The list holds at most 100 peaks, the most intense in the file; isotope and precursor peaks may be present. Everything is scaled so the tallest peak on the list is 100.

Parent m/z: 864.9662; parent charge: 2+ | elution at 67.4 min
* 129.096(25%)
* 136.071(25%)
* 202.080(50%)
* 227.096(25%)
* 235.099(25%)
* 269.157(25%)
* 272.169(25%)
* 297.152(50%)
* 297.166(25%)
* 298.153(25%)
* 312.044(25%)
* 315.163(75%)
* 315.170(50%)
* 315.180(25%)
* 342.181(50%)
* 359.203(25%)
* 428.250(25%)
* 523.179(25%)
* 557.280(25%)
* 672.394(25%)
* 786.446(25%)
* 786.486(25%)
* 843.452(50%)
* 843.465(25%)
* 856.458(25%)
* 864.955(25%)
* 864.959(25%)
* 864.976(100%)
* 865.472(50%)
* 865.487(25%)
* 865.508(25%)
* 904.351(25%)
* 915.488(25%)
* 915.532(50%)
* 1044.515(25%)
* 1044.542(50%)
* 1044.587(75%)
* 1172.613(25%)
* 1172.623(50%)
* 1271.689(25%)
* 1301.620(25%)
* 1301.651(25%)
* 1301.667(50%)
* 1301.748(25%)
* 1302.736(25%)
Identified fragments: 202.080 b2 | 272.169 y2 | 297.152 b3-H2O | 315.170 b3 | 342.181 y3-NH3 | 359.203 y3 | 428.250 b4 | 786.446 y7 | 864.959 parent^2+ | 915.488 y8 | 1172.623 y10 | 1301.667 y11
Candidate peptides:
  [+43.0058]-GTLLEKEENITVSPR [85%]
Modifications: carbamylation on the N-terminus
Molecular formula: C73H125N21O27
Matched intensity: 29%
Bond coverage: 8 of 14
Taxon: Chlamydomonas reinhardtii
Neutral mass: 1727.918 Da

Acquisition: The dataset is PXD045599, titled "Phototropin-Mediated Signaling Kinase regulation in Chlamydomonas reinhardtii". The analysed material came from Chlamydomonas reinhardtii. Proteolytic enzyme: trypsin. Source instrument: TripleTOF 5600.